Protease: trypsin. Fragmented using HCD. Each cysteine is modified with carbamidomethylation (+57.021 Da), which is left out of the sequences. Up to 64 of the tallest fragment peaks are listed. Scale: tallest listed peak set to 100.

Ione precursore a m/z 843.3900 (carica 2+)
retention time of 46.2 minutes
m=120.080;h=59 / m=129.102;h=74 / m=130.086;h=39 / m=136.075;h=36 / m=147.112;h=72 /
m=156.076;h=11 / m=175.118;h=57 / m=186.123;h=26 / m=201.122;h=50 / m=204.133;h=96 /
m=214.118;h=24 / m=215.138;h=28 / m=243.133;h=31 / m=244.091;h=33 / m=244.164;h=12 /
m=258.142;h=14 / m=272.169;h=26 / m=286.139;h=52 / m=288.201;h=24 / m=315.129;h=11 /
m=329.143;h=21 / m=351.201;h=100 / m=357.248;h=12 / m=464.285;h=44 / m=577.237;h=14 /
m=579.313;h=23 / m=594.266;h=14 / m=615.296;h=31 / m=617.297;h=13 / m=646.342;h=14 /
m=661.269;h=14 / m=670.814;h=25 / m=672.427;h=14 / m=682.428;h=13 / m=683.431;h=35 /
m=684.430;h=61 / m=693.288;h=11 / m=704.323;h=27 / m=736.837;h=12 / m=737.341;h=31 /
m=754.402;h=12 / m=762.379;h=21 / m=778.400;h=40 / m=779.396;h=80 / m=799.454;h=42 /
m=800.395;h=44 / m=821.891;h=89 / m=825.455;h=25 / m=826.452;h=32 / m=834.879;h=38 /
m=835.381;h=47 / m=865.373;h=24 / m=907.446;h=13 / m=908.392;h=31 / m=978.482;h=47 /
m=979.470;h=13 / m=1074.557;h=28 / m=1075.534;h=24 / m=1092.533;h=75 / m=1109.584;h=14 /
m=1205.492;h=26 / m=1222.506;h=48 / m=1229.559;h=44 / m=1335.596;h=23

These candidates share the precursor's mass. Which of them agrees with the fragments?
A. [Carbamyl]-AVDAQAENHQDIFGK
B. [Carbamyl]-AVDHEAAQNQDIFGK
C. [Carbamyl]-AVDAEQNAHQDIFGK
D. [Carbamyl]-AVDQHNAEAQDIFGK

Chosen: D ([Carbamyl]-AVDQHNAEAQDIFGK).

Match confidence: confident, 99%
What each peak is:
| m/z | ion |
|---|---|
| 120.080 | F immonium |
| 129.102 | y(1)-H2O+ |
| 130.086 | y(1)-NH3+ |
| 147.112 | y(1)+ |
| 186.123 | a(2)+ |
| 204.133 | y(2)+ |
| 214.118 | b(2)+ |
| 244.091 | DQ internal |
| 315.129 | NAE internal |
| 329.143 | b(3)+ |
| 351.201 | y(3)+ |
| 464.285 | y(4)+ |
| 577.237 | b(5)-NH3+ |
| 579.313 | y(5)+ |
| 594.266 | b(5)+ |
| 615.296 | y(11)++ |
| 670.814 | y(12)-NH3++ |
| 736.837 | y(13)++ |
| 778.400 | y(7)+ |
| 834.879 | parent-NH3++ |
| 835.381 | parent-NH3++ isotope |
| 907.446 | y(8)+ |
| 908.392 | b(8)+ |
| 978.482 | y(9)+ |
| 1092.533 | y(10)+ |
| 1205.492 | b(11)-NH3+ |
| 1222.506 | b(11)+ |
| 1335.596 | b(12)+ |